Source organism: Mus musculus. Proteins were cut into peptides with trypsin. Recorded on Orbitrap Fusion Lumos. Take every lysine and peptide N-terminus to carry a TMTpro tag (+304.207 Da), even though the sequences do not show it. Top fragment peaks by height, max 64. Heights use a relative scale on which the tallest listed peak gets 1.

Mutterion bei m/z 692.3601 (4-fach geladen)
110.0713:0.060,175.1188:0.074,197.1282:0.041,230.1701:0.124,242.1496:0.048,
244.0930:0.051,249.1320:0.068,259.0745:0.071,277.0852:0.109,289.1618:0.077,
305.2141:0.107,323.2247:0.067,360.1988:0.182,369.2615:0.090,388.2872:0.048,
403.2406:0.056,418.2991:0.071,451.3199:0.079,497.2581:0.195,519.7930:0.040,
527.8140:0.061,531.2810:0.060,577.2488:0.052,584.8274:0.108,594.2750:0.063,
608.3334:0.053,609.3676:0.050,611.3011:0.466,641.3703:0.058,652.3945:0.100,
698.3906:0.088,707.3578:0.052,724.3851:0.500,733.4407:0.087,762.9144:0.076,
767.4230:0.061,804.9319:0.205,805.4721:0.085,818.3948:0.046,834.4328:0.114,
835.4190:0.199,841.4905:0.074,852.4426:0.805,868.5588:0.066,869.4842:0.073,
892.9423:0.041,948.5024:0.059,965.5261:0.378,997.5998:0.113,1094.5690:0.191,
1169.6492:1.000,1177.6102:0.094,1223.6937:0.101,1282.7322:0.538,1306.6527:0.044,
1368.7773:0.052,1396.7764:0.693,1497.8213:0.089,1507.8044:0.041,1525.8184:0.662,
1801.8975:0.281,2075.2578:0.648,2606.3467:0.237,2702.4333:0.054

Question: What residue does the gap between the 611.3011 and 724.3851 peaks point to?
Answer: gap=113.0840; residue=leucine or isoleucine (L/I); residue mass=113.0841

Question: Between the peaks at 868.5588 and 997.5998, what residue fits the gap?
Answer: The residue mass of glutamate (E) is 129.0426, which matches the gap of 129.0410.

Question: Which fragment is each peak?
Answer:
110.0713,imm(H)
175.1188,y1
242.1496,int IQ
244.0930,int NE
249.1320,y4++
259.0745,int EM[+15.9949]-H2O
277.0852,int EM[+15.9949]
289.1618,y2
305.2141,cleaved tag
360.1988,y3
369.2615,b1++
497.2581,y4
527.8140,b4++
594.2750,y5-NH3
611.3011,y5
707.3578,y6-NH3
724.3851,y6
835.4190,y7-NH3
852.4426,y7
868.5588,b2
892.9423,b10-NH3++
948.5024,y8-NH3
965.5261,y8
997.5998,b3
1094.5690,y9
1169.6492,b5
1177.6102,y10-CH4SO
1282.7322,b6
1306.6527,y11-CH4SO
1368.7773,a7
1396.7764,b7
1497.8213,a8
1507.8044,b8-H2O
1525.8184,b8
1801.8975,b10

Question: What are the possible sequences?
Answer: {"KMEGDLNEM[+15.9949]EIQLNHANR": "99%"}